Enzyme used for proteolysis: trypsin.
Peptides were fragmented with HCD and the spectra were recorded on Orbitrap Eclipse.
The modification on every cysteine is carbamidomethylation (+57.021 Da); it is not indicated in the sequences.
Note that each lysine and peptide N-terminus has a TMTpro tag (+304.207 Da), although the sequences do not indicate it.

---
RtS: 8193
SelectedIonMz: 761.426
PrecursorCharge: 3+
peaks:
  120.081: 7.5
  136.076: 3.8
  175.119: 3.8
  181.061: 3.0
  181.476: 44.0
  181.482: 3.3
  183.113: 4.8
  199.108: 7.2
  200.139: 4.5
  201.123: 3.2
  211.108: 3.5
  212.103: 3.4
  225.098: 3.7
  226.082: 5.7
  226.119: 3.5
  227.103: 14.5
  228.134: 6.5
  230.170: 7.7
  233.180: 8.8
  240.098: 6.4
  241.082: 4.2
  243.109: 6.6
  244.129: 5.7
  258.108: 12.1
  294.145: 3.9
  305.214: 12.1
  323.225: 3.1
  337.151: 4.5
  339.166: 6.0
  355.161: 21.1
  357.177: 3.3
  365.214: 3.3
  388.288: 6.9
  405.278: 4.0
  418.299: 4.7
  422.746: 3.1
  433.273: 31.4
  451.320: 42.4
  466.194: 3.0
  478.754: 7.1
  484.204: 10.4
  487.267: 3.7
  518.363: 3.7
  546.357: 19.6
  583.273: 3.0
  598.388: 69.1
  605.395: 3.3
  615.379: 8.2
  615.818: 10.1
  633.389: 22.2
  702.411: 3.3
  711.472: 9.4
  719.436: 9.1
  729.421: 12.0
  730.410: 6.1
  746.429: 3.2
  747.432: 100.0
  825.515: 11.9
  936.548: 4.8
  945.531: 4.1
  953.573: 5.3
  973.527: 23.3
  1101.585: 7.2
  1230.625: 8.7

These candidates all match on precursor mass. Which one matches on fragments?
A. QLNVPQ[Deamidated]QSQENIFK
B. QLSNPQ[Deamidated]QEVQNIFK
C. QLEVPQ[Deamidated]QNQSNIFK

Option B: QLSNPQ[Deamidated]QEVQNIFK. Matching the b and y ions to the spectrum gives 6 for A, 12 for B and 6 for C.

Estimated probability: 98%
Marked peaks: imm F (120.081); int. LS-H2O (183.113); int. PQ[Deamidated]-CO (199.108); int. VQ-CO (200.139); int. LS (201.123); int. NP (212.103); int. PQ[Deamidated] (227.103); int. VQ (228.134); int. QN (243.109); int. Q[Deamidated]Q (258.108); tag ion (305.214); int. QEV-H2O (339.166); int. PQ[Deamidated]Q (355.161); int. QEV (357.177); a1 (405.278); b1 (433.273); y1 (451.320); int. PQ[Deamidated]QE (484.204); a2 (518.363); b2 (546.357); int. PQ[Deamidated]QEV (583.273); y2 (598.388); a3 (605.395); b3-H2O (615.379); b3 (633.389); y3 (711.472); a4 (719.436); b4-H2O (729.421); b4-NH3 (730.410); b4 (747.432); y4 (825.515); y5-NH3 (936.548); a6 (945.531); y5 (953.573); b6 (973.527); b7 (1101.585); b8 (1230.625)